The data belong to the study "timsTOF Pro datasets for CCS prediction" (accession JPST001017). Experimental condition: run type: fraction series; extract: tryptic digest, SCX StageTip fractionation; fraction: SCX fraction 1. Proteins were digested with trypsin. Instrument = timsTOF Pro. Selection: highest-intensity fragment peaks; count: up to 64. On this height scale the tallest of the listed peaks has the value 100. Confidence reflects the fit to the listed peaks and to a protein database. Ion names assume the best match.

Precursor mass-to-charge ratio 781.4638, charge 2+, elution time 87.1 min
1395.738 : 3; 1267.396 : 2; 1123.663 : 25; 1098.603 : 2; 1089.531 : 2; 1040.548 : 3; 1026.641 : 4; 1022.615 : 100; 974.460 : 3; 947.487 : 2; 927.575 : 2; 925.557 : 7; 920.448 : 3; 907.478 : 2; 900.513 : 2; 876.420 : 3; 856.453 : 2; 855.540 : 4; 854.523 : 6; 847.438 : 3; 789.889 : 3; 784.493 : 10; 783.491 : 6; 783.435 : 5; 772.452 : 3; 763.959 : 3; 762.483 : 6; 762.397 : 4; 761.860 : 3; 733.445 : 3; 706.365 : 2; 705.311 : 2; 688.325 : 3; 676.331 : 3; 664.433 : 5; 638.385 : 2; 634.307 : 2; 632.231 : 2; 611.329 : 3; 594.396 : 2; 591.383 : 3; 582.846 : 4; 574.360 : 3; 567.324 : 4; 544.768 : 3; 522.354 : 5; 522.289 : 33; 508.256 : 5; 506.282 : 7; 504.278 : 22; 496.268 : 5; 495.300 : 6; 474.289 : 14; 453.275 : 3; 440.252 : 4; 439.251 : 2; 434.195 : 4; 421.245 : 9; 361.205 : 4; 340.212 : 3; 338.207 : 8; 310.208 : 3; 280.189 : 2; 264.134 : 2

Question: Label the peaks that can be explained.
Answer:
310.208 a3
338.207 b3
361.205 y3
421.245 b4-H2O
439.251 b4
474.289 y4
522.289 b5-H2O
762.397 b8-NH3
772.452 prec-H2O++
783.491 y7
854.523 y8
925.557 y9
1022.615 y10
1123.663 y11

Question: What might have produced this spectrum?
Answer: [Gln->pyro-Glu]-QLLTTPAAPIVLVDK [very high, 99%]

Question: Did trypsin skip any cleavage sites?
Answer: Missed sites: 0.